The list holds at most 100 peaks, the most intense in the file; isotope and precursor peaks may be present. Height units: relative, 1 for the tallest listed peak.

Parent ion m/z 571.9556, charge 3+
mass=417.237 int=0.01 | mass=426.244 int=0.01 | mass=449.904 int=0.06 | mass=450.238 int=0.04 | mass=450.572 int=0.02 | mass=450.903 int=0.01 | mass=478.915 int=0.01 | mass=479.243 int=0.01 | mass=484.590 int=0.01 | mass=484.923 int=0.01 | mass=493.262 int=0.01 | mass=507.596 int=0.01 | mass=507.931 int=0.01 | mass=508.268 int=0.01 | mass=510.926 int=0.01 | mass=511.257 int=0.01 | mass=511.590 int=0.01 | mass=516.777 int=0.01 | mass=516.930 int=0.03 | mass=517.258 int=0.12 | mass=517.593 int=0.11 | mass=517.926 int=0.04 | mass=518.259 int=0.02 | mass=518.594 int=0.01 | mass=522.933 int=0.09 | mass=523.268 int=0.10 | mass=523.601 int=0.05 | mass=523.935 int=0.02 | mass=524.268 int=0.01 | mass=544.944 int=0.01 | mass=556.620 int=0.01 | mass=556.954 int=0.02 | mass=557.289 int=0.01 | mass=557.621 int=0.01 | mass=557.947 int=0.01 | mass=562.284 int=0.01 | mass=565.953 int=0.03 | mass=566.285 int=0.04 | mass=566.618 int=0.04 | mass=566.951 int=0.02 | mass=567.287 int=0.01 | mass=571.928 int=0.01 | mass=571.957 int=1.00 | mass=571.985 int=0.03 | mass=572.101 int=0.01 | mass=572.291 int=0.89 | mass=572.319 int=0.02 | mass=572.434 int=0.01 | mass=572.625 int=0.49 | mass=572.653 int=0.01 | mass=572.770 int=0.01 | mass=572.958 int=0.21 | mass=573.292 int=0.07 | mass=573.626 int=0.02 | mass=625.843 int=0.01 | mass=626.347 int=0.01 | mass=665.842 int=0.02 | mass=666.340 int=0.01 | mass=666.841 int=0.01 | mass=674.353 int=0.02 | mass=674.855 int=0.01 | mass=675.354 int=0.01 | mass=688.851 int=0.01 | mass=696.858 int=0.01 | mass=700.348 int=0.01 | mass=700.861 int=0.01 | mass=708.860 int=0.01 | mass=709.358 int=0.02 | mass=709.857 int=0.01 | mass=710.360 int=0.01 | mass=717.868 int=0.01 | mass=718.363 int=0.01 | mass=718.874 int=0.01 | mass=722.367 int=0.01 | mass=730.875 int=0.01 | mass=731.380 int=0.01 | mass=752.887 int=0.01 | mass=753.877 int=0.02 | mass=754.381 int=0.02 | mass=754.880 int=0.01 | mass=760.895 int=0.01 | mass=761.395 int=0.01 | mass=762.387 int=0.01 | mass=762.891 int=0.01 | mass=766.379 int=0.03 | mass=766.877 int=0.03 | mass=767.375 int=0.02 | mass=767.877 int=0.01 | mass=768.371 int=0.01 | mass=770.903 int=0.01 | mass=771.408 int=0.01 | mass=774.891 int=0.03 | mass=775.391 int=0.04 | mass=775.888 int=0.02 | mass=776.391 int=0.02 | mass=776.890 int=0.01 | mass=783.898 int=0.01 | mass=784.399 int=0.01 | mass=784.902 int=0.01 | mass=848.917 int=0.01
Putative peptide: (+42.01)-MNYLRRRLSDSNF (prob. 99%)
PTMs: acetylation on the N-terminus | Error: +1.9 ppm | Bond coverage: 5 of 12 | Taxon: Mus musculus
Matched peaks:
- y12²⁺, 770.903
- b7²⁺, 516.777
- b10²⁺, 674.353
- b11²⁺, 717.868
- b12²⁺, 774.891
- y12-NH3²⁺, 762.387
- b10-NH3²⁺, 665.842
- b11-H2O²⁺, 708.860
- b11-NH3²⁺, 709.358
- b12-NH3²⁺, 766.379
- p-H2O³⁺, 565.953
- p-NH3³⁺, 566.285
- p³⁺, 571.957
- p-NH3³⁺ isotope, 566.618
- p-NH3³⁺ 2nd isotope, 566.951
- p-NH3³⁺ 3rd isotope, 567.287
- p³⁺ isotope, 572.291
- p³⁺ 2nd isotope, 572.625
- p³⁺ 3rd isotope, 572.958
- b10-NH3²⁺ isotope, 666.340
- b10-NH3²⁺ 2nd isotope, 666.841
- b10²⁺ isotope, 674.855
- b10²⁺ 2nd isotope, 675.354
- b11-NH3²⁺ isotope, 709.857
- b11-NH3²⁺ 2nd isotope, 710.360
- b11²⁺ isotope, 718.363
- y12-NH3²⁺ isotope, 762.891
- b12-NH3²⁺ isotope, 766.877
- b12-NH3²⁺ 2nd isotope, 767.375
- b12-NH3²⁺ 3rd isotope, 767.877
- y12²⁺ isotope, 771.408
- b12²⁺ isotope, 775.391
- b12²⁺ 2nd isotope, 775.888
- b12²⁺ 3rd isotope, 776.391

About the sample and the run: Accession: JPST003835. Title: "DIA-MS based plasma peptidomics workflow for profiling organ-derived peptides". The specimen is from Mus musculus. Sample conditions: material: cerebellum; extract: endogenous peptide extract. Keep in mind that nobody digested this sample with a protease before measuring it. For these measurements the instrument was timsTOF HT.